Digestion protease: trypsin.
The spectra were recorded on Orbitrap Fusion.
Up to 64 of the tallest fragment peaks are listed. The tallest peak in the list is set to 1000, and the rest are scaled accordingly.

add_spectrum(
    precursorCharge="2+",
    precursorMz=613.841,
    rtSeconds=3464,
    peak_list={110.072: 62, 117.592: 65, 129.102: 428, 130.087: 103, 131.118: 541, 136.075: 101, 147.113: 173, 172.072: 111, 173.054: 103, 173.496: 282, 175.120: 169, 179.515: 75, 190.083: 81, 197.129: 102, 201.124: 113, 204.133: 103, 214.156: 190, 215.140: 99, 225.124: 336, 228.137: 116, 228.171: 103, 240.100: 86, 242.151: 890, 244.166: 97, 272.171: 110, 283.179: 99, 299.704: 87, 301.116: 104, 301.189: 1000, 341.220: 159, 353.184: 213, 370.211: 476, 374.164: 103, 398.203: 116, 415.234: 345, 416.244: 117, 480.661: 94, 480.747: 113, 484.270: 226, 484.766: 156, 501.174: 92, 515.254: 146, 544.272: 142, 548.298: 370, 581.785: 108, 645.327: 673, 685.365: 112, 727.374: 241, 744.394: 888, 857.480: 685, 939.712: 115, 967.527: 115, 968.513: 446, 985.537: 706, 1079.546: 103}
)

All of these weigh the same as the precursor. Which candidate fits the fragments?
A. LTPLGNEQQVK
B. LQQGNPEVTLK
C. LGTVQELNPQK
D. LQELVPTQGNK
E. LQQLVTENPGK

(E)

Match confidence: firm, 99%
Marked peaks: 129.102 [y1-H2O], 130.087 [y1-NH3], 147.113 [y1], 201.124 [int. VT], 204.133 [y2], 214.156 [a2], 225.124 [b2-NH3], 242.151 [b2], 283.179 [y3-H2O], 301.189 [y3], 341.220 [int. QLV], 353.184 [b3-NH3], 370.211 [b3], 398.203 [y4-NH3], 415.234 [y4], 484.270 [y9-H2O 2+], 484.766 [y9-NH3 2+], 544.272 [y5], 548.298 [y10-H2O 2+], 645.327 [y6], 727.374 [y7-NH3], 744.394 [y7], 857.480 [y8], 967.527 [y9-H2O], 968.513 [y9-NH3], 985.537 [y9]